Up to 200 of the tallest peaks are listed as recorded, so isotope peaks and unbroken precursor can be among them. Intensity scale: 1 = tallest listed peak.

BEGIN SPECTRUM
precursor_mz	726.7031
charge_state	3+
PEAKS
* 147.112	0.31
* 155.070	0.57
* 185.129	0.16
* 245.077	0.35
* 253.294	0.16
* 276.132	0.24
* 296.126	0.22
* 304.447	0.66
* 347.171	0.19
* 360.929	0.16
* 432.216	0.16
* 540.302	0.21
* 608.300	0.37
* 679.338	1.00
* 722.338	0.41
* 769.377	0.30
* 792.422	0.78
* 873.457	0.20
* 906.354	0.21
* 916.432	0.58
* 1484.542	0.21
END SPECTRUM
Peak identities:
m/z 147.112: y1
m/z 608.300: y5
m/z 679.338: y6
m/z 792.422: y7
m/z 540.302: b5
m/z 769.377: b7
m/z 916.432: b8
m/z 296.126: b3-H2O
m/z 185.129: internal IA
m/z 245.077: internal DE
m/z 276.132: internal FQ
m/z 347.171: internal AFQ
Possible identities:
* DPTLLDNFLDEIIAFQADK, probability 0.90
Mods: none; Formula: C99H152N22O33; Mass error: -0.8 ppm; Cleavages seen: 7 of 18; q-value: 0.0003; From protein: Symplekin (SYMPK, Q92797); Protein's organism: Homo sapiens; Precursor neutral mass: 2177.087 Da

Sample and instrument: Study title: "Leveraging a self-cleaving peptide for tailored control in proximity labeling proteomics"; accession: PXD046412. The sample was prepared from Homo sapiens. Recorded for this sample: material: cells; extract: streptavidin pull-down of biotinylated proteins. Protein digestion was performed with trypsin. Measurements were performed with Q Exactive HF as the instrument. Fragment m/z values are singly charged equivalents where a charge could be assigned, and as recorded otherwise.